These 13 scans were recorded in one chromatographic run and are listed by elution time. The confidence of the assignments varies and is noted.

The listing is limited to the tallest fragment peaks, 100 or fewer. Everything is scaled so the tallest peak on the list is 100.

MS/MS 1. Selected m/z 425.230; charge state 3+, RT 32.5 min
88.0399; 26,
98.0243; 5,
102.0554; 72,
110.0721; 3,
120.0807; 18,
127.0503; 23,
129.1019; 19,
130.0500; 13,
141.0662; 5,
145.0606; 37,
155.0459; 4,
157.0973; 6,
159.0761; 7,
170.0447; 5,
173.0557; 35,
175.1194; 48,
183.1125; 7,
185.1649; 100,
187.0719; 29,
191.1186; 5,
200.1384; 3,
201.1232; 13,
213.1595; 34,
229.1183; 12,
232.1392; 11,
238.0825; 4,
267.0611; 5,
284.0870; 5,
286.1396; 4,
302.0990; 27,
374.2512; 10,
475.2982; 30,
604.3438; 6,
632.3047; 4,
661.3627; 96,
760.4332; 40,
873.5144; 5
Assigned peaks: 175.1194 y(1) | 374.2512 y(3) | 475.2982 y(4) | 604.3438 y(5) | 661.3627 y(6) | 760.4332 y(7) | 873.5144 y(8) | 173.0557 b(2) | 302.0990 b(3) | 155.0459 b(2)-H2O | 284.0870 b(3)-H2O | 88.0399 a(1) | 145.0606 a(2) | 129.1019 int(VG-CO) | 157.0973 int(VG) | 159.0761 int(GE-CO) | 185.1649 int(VL-CO) | 187.0719 int(GE) | 200.1384 int(AK) | 201.1232 int(EV-CO) | 213.1595 int(VL) | 229.1183 int(EV) | 286.1396 int(GEV) | 102.0554 immonium E
Assignment: DGEVLVGETAKR (99%)
Modified residues: none; Measured neutral mass: 1272.668 Da; Order taken from the database: D1-G2, A10-K11

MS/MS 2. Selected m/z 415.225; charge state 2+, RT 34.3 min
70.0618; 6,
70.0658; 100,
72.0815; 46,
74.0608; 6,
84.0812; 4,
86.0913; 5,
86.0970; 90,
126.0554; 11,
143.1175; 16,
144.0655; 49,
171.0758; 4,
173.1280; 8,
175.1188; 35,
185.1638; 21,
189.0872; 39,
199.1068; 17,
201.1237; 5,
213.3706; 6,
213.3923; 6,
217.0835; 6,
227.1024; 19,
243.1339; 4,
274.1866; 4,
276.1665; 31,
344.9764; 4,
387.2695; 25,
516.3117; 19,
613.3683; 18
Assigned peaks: 175.1188 y(1) | 274.1866 y(2) | 387.2695 y(3) | 516.3117 y(4) | 613.3683 y(5) | 217.0835 b(2) | 189.0872 a(2) | 199.1068 int(TP) | 227.1024 int(PE) | 243.1339 int(EI) | 70.0658 immonium P | 72.0815 immonium V | 74.0608 immonium T | 86.0970 immonium L/I
Assignment: DTPEIVR (98%)
Modified residues: none; Measured neutral mass: 828.435 Da; Order taken from the database: D1-T2

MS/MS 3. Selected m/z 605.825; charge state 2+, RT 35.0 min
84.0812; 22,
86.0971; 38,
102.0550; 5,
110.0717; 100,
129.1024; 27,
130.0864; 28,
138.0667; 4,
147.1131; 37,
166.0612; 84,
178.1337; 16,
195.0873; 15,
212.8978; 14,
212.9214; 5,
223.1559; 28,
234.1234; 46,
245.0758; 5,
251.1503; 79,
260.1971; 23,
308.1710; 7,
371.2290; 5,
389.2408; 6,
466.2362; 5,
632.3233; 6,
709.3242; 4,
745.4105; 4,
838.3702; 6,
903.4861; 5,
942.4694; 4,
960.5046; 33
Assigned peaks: 147.1131 y(1) | 260.1971 y(2) | 389.2408 y(3) | 632.3233 y(6) | 745.4105 y(7) | 903.4861 y(9) | 960.5046 y(10) | 251.1503 b(2) | 308.1710 b(3) | 466.2362 b(5) | 129.1024 y(1)-H2O | 130.0864 y(1)-NH3 | 371.2290 y(3)-H2O | 223.1559 a(2) | 195.0873 int(HG) | 245.0758 int(DE) | 84.0812 immonium K-NH3 | 86.0971 immonium L/I | 102.0550 immonium E | 110.0717 immonium H
Assignment: IHGSALGADELK (99%)
Modified residues: none; Measured neutral mass: 1209.635 Da; Order taken from the database: I1-H2, S4-A5, G7-D9

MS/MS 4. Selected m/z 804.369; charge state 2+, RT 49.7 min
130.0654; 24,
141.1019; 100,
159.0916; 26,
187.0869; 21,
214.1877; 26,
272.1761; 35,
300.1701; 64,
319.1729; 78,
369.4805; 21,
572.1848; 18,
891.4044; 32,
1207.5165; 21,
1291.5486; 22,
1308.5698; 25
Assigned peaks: 319.1729 y(3) | 891.4044 y(9) | 1207.5165 y(12) | 1308.5698 y(13) | 300.1701 b(2) | 1291.5486 y(13)-NH3 | 272.1761 a(2) | 159.0916 immonium W
Assignment: LWTNSDGTEVADGSR (90%)
Modified residues: none; Measured neutral mass: 1606.723 Da; Order taken from the database: L1-W2, N4-D6, G7-D12, G13-R15

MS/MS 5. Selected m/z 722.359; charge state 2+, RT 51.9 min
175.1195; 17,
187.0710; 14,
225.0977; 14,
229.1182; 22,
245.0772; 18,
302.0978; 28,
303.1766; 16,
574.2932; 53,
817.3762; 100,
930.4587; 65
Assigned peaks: 175.1195 y(1) | 303.1766 y(2) | 574.2932 y(5) | 817.3762 y(8) | 930.4587 y(9) | 229.1182 b(2) | 187.0710 int(EG) | 245.0772 int(DE) | 302.0978 int(DEG)
Assignment: LDEGVIGADAAEQR (90%)
Modified residues: none; Measured neutral mass: 1442.703 Da; Order taken from the database: L1-D2, E3-V5, G7-D9, A10-E12

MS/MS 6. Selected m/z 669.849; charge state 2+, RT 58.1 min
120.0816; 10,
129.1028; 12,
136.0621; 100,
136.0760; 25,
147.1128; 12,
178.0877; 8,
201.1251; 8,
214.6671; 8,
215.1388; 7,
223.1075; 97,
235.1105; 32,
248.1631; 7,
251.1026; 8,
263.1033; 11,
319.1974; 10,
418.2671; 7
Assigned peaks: 147.1128 y(1) | 248.1631 y(2) | 319.1974 y(3) | 418.2671 y(4) | 251.1026 b(2) | 129.1028 y(1)-H2O | 223.1075 a(2) | 136.0760 immonium Y
Assignment: SYGSGAADVLVATK (90%)
Modified residues: none; Measured neutral mass: 1337.683 Da; Order taken from the database: S1-Y2, G3-L10

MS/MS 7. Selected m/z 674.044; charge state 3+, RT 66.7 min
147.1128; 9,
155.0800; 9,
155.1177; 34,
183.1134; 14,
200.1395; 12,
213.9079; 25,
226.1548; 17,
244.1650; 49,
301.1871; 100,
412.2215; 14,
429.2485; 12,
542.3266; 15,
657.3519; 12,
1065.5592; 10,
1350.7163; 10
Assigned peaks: 147.1128 y(1) | 244.1650 y(2) | 301.1871 y(3) | 429.2485 y(4) | 542.3266 y(5) | 657.3519 y(6) | 200.1395 b(2) | 226.1548 y(2)-H2O | 412.2215 y(4)-NH3 | 183.1134 b(2)-NH3 | 155.0800 int(GP)
Assignment: KAADDAGRPVAVLVDLQGPK (90%)
Modified residues: none; Measured neutral mass: 2019.110 Da; Order taken from the database: K1-A2, A3-V14

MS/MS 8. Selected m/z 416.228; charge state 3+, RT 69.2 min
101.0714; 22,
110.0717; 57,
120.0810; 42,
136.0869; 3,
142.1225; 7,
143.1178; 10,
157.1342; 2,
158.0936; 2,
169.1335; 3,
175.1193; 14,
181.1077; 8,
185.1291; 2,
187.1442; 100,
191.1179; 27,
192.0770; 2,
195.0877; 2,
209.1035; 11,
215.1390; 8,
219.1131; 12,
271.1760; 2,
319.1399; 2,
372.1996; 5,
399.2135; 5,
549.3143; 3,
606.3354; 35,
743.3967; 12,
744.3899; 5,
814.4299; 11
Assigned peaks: 175.1193 y(1) | 549.3143 y(4) | 606.3354 y(5) | 743.3967 y(6) | 372.1996 y(6)++ | 814.4299 y(7) | 215.1390 b(2) | 158.0936 y(1)-NH3 | 271.1760 y(2)-NH3 | 187.1442 a(2) | 157.1342 int(LA-CO) | 181.1077 int(AH-CO) | 185.1291 int(LA) | 191.1179 int(AF-CO) | 195.0877 int(HG) | 209.1035 int(AH) | 219.1131 int(AF) | 319.1399 int(GFN) | 110.0717 immonium H | 120.0810 immonium F
Assignment: TLAFAHGFNIR (99%)
Modified residues: none; Measured neutral mass: 1245.662 Da; Order taken from the database: T1-L2, A3-F4, F8-I10

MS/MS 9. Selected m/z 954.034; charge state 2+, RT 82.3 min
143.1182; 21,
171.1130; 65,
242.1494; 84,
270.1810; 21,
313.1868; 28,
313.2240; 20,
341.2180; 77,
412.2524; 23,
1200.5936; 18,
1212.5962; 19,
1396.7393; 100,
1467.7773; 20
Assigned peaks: 1396.7393 y(13) | 1467.7773 y(14) | 171.1130 b(2) | 242.1494 b(3) | 341.2180 b(4) | 143.1182 a(2) | 313.2240 a(4) | 270.1810 int(VAV)
Assignment: AVAVVAPVGPTETAQELVR (90%)
Modified residues: none; Measured neutral mass: 1906.053 Da; Order taken from the database: A1-V2, P7-R19

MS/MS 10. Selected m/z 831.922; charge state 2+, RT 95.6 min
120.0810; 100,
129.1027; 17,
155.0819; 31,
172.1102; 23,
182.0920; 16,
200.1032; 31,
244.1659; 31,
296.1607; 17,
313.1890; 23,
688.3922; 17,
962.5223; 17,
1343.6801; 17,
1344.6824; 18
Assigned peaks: 244.1659 y(2) | 962.5223 y(8) | 200.1032 b(2) | 313.1890 b(3) | 129.1027 y(1)-H2O | 182.0920 b(2)-H2O | 296.1607 b(3)-NH3 | 172.1102 a(2) | 120.0810 immonium F
Assignment: QAIASDDPVVFFEPK (90%)
Modified residues: none; Protein: 2-oxoisovalerate dehydrogenase subunit beta (MTE01_17370, A0A4Y3QL30); Measured neutral mass: 1661.829 Da; Order taken from the database: Q1-A2, A4-D7, P8-E13, P14-K15

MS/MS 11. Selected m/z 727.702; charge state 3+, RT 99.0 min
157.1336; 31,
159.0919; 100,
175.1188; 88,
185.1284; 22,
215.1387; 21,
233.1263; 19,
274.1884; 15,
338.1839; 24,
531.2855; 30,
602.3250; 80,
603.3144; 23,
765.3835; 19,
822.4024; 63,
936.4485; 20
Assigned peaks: 175.1188 y(1) | 274.1884 y(2) | 531.2855 y(4) | 602.3250 y(5) | 765.3835 y(6) | 822.4024 y(7) | 936.4485 y(8) | 185.1284 b(2) | 157.1336 a(2) | 215.1387 int(TL) | 159.0919 immonium W
Assignment: LASETLTWLETNGYAEQVR (90%)
Modified residues: none; Measured neutral mass: 2180.084 Da; Order taken from the database: L1-A2, S3-T11, E16-Q17

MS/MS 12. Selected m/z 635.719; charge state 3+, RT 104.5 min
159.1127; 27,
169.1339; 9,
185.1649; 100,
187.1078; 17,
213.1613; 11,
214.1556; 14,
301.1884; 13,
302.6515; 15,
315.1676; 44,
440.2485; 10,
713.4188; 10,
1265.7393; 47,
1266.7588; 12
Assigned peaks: 301.1884 y(3) | 713.4188 y(7) | 1265.7393 y(12) | 213.1613 b(2) | 185.1649 a(2) | 159.1127 int(SV-CO) | 187.1078 int(SV) | 315.1676 int(SVQ) | 440.2485 int(PVDK)
Assignment: VISVQIPVDKIGELIGPK (60%); alternatively other (40%)
Measured neutral mass: 1904.135 Da

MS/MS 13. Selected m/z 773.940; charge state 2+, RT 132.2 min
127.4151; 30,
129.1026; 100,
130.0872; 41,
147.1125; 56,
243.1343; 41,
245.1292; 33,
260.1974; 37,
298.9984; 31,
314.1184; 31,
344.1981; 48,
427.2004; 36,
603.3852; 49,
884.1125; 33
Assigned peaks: 147.1125 y(1) | 260.1974 y(2) | 603.3852 y(5) | 314.1184 b(3) | 427.2004 b(4) | 129.1026 y(1)-H2O | 130.0872 y(1)-NH3 | 243.1343 int(LE) | 245.1292 int(PF) | 344.1981 int(PFV)
Assignment: (pyro)-QMALELFKPFVIK (90%)
Modified residues: cyclisation to pyroglutamate on the N-terminus; Measured neutral mass: 1545.865 Da; Order taken from the database: Q1-A3, E5-K8, P9-V11

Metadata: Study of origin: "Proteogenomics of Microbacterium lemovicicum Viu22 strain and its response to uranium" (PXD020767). Species: Microbacterium sp. LEw-1055. For digestion, trypsin was used. Which instrument? Q Exactive HF.